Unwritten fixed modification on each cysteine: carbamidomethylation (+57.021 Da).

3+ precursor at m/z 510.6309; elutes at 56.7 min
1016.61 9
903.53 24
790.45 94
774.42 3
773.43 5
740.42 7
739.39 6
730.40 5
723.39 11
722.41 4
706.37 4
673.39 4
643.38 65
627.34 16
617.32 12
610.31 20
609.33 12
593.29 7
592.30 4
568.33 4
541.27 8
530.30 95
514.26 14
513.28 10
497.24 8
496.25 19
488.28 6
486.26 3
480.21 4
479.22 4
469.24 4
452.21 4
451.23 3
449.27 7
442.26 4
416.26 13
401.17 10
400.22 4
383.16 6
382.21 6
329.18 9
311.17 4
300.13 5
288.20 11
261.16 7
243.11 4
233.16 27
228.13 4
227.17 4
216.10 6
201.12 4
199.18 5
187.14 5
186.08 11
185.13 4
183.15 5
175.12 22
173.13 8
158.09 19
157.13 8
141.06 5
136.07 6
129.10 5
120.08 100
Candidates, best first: {"NANTLLIFINQIR": "99%"}
PTMs: none
Chemical formula: C69H116N20O19
Precursor error: -1.1 ppm
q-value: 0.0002
Residues whose order the peaks leave open: N1-A2
Assignments: 120.08 F immonium | 158.09 a2 | 175.12 y1 | 186.08 b2 | 199.18 int LL-CO | 216.10 int NT | 227.17 int LL | 228.13 int IN | 233.16 int IF-CO | 243.11 int NQ | 261.16 int IF | 288.20 y2 | 300.13 b3 | 311.17 int NTL-H2O | 329.18 int NTL | 383.16 b4-H2O | 401.17 b4 | 416.26 y3 | 442.26 int NTLL | 486.26 a5 | 488.28 int IFIN | 496.25 b5-H2O | 513.28 y4-NH3 | 514.26 b5 | 530.30 y4 | 609.33 b6-H2O | 610.31 b6-NH3 | 627.34 b6 | 643.38 y5 | 722.41 b7-H2O | 723.39 b7-NH3 | 740.42 b7 | 773.43 y6-NH3 | 790.45 y6 | 903.53 y7 | 1016.61 y8

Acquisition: Protease for the digest: trypsin. Spectra were acquired by HCD fragmentation; the instrument was Orbitrap Exploris 480.